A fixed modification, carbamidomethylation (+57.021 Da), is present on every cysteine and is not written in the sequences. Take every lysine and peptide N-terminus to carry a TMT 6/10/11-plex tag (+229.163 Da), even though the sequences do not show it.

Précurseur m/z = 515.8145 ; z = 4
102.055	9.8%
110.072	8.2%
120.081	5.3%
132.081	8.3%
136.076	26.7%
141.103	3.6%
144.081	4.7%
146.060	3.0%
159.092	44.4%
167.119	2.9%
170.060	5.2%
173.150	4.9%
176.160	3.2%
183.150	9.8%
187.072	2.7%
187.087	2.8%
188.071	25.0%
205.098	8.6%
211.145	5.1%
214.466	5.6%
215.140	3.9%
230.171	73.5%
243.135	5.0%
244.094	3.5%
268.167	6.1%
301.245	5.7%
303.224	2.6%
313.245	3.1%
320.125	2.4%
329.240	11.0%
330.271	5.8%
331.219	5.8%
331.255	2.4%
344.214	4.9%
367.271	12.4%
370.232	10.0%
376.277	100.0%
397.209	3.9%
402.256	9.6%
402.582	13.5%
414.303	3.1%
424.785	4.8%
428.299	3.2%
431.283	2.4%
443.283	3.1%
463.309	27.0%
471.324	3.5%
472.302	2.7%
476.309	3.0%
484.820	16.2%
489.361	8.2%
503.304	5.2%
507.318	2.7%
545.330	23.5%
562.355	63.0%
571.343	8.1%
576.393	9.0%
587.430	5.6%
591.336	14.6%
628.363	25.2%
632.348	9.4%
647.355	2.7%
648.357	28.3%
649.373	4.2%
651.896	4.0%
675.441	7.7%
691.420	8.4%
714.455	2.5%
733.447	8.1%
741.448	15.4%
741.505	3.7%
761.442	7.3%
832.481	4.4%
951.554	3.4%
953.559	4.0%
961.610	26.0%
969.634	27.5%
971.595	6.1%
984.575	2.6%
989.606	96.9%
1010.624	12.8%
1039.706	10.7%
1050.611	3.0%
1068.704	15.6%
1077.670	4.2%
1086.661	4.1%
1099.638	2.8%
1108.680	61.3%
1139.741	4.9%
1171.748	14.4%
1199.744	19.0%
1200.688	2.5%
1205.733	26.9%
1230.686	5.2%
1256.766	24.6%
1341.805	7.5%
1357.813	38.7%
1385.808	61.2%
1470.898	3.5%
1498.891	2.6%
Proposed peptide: TATEKPLGELWK
ID confidence: confident
Molecular formula: C87[13C]12H161N18[15N]3O25; Calculated mass: 2059.2286 Da; Mass error: +0.1 ppm; Bonds covered: 11 of 11; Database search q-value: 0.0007; Protein match: Thymidylate kinase (DTYMK, P23919); Protein's organism: Homo sapiens; Precursor neutral mass: 2059.229 Da; Residues the ladder does not order: none
Peak annotations: 376.277 [y1+], 562.355 [y2+], 675.441 [y3+], 331.219 [b1+], 402.256 [b2+], 503.304 [b3+], 632.348 [b4+], 989.606 [b5+], 1086.661 [b6+], 1199.744 [b7+], 1256.766 [b8+], 1385.808 [b9+], 1498.891 [b10+], 545.330 [y2-NH3+], 971.595 [b5-H2O+], 303.224 [a1+], 961.610 [a5+], 1171.748 [a7+], 1357.813 [a9+], 1470.898 [a10+], 268.167 [internal PLG], 397.209 [internal PLGE], 102.055 [immonium E], 159.092 [immonium W], 230.171 [cleaved tag]

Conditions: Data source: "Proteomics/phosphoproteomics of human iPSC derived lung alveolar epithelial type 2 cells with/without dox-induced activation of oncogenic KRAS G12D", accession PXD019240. Sample: Homo sapiens. Cleavage enzyme: trypsin. Mass spectrometer used: Q Exactive HF-X. Fragment peaks have been charge-reduced to 1+ wherever their charge could be determined.